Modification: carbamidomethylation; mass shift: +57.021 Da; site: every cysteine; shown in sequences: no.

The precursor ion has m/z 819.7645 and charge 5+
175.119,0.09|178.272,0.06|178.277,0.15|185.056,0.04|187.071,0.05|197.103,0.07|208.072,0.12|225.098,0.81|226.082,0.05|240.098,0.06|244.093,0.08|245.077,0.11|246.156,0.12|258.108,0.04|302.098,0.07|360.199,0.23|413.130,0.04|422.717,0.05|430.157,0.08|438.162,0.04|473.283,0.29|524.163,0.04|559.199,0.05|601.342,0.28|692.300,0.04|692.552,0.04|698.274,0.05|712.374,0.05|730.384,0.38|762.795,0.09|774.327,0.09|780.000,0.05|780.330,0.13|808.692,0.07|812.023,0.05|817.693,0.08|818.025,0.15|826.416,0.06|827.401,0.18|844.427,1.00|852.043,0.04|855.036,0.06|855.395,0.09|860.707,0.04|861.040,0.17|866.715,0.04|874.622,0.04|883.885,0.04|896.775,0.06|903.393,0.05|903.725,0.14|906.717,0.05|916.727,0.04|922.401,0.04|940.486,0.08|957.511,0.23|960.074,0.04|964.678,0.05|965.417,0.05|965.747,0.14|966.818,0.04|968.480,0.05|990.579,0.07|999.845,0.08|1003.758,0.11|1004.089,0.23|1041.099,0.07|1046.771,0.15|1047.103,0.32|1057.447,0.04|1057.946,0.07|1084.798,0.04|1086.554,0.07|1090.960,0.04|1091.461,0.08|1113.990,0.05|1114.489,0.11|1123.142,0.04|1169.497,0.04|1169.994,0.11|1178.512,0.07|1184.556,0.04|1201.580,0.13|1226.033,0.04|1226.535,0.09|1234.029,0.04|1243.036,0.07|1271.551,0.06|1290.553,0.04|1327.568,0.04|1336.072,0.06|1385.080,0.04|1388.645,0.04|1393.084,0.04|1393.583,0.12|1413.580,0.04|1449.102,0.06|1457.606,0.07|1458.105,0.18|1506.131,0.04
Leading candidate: SHPENDEDREGEELKNNGESAIEQGEDEINEQLNAR
Match confidence: confident, 99%
Mods: none
Theoretical neutral mass: 4093.7969 Da
Error: -2.6 ppm
Bond coverage: 18 of 35
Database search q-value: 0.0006
From protein: DNA replication licensing factor MCM2 (MCM2, P29469)
Location: 706-741
Order taken from the database: S1-H2, P3-E12, L14-A21
Ion assignments:
ion	m/z
y1	175.119
y2	246.156
y3	360.199
y4	473.283
y5	601.342
y6	730.384
y7	844.427
y7^2+	422.717
y8	957.511
y9	1086.554
y10	1201.580
b2	225.098
b12^2+	698.274
b13^2+	762.795
b21^2+	1169.497
b21^3+	780.000
b22^2+	1226.033
b22^3+	817.693
b23^2+	1290.553
b23^3+	860.707
b24^3+	903.393
b25^3+	922.401
b26^3+	965.417
b27^3+	1003.758
b28^3+	1046.771
y6-H2O	712.374
y7-H2O	826.416
y7-NH3	827.401
y8-NH3	940.486
y10-NH3	1184.556
a2	197.103
int. EG	187.071
int. EN-H2O	226.082
int. EQ-H2O	240.098
int. EN	244.093
int. DE	245.077
int. EQ	258.108
int. GED	302.098
int. QGED	430.157
b21^3+ iso1	780.330
b22^3+ iso1	818.025
b24^3+ iso1	903.725
b26^3+ iso1	965.747
b27^3+ iso1	1004.089
b28^3+ iso1	1047.103
b21^2+ iso1	1169.994
b22^2+ iso1	1226.535

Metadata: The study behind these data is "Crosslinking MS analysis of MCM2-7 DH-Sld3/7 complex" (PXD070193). The biological material was derived from Saccharomyces cerevisiae. The sample: run type: fraction series; material: purified MCM2-7 double hexamer-Sld3/Sld7 protein complex; treatment: BS3 crosslinking; dose: 5 mM BS3; extract: tryptic peptides, size exclusion enriched crosslinked peptides; fraction: SEC fraction 7. Peptides were produced with trypsin as the protease. Spectra from Orbitrap Fusion Lumos.